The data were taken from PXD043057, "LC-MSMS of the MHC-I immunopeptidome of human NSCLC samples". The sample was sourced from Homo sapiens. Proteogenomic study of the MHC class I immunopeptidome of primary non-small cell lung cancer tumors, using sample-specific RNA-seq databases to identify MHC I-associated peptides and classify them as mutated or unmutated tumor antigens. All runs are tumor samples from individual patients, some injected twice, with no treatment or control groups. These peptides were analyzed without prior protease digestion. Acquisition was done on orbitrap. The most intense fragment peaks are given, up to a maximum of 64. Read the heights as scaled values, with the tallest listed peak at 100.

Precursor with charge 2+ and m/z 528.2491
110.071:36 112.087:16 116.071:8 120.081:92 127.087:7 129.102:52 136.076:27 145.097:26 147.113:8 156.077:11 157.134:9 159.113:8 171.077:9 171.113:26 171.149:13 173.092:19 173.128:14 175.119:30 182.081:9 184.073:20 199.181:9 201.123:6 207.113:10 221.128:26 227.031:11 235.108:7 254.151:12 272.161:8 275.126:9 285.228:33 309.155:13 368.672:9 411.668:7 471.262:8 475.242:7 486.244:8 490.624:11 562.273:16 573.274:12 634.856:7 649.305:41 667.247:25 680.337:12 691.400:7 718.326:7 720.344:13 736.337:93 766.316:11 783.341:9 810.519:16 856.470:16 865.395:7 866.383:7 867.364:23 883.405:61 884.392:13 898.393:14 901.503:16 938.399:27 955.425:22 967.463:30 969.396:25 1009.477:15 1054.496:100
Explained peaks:
182.081,y1 +Y
475.242,y3 +HR
562.273,y4 +S
649.305,y5 +S
736.337,y6 +S
368.672,y6++
883.405,y7 +F
173.092,b2 +AT
865.395,y7-H2O
866.383,y7-NH3
145.097,a2
110.071,imm. H
112.087,imm. R-NH3
120.081,imm. F
136.076,imm. Y
Match: ATFSSSHRY (near certain)
Chemical formula: C46H66N14O15; Monoisotopic mass: 1054.4832 Da; Mass error: +0.4 ppm; Intensity explained: 36%; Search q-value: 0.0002; Protein: Protein transport protein Sec31A (SEC31A, O94979); Residues: 61-69; Order taken from the database: A1-T2, H7-R8